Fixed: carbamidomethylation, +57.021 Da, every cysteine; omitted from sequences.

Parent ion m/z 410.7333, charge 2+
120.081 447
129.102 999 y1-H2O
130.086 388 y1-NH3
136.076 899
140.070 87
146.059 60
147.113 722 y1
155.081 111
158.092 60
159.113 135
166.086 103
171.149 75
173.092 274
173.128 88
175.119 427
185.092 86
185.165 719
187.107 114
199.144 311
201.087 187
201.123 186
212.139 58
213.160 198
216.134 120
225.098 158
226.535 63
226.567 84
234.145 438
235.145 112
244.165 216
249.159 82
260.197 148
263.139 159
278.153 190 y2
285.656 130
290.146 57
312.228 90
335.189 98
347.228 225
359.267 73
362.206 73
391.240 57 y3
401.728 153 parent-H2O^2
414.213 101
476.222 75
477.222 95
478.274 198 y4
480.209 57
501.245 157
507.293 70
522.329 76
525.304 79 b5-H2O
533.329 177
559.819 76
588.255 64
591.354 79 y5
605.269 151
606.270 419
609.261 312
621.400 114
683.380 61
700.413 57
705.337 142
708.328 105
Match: QTLSLMK
How sure: 99%
Mass error: -0.5 ppm; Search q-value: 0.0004; From protein: Glycosyltransferase (Ferpe_0109, H9U9S8); Species: Fervidobacterium pennivorans; Observed mass: 819.452 Da
Probable second peptide in the scan: YIHSPVSVISK/3 at m/z 410.57, with y2 (234.145), y3 (347.228), b3 (414.213), b4 (501.245), y5 (533.329)

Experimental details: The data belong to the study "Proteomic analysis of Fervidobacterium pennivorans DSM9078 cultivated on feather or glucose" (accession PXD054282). Organism: Fervidobacterium pennivorans DSM 9078. Experimental condition: strain: DSM 9078; genome: CP003260. Proteins were proteolysed with trypsin. MS used: Orbitrap Exploris 480.